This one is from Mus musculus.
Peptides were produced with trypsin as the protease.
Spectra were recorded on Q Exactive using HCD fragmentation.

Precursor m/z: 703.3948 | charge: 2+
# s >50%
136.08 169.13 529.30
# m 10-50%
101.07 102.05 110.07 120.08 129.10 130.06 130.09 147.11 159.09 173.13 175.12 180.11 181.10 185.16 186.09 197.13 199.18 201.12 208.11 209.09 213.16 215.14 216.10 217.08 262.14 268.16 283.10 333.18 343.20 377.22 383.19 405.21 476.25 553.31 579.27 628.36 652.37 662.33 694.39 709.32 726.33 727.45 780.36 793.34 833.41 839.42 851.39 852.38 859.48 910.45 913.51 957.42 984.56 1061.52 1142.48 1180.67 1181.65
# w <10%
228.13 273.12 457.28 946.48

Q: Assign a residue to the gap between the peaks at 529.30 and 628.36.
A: The observed gap, 99.06, agrees with the residue mass of valine (V), 99.07.

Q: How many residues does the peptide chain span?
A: The peptide is 13 residues long.

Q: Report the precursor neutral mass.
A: The value is 1404.775 Da, the product of (m/z − 1.00728) and 2.

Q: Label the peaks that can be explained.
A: 147.11 (y1); 262.14 (y2); 333.18 (y3); 529.30 (y5); 628.36 (y6); 913.51 (y8); 984.56 (y9); 1180.67 (y11); 129.10 (y1-H2O); 130.09 (y1-NH3); 208.11 (b2-H2O); 209.09 (b2-NH3); 405.21 (b4-NH3); 476.25 (b5-NH3); 662.33 (b6-NH3); 859.48 (b8-H2O); 101.07 (a1); 694.39 (precursor-H2O++); 268.16 (internal-PVA); 383.19 (internal-PVAD); 553.31 (internal-PVAWV); 159.09 (imm(W))

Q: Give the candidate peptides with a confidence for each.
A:
#1 QPPVAWVVPVADK, probability 0.99

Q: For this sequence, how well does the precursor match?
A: The m/z calculates to 703.3955, so the error is -1.1 ppm.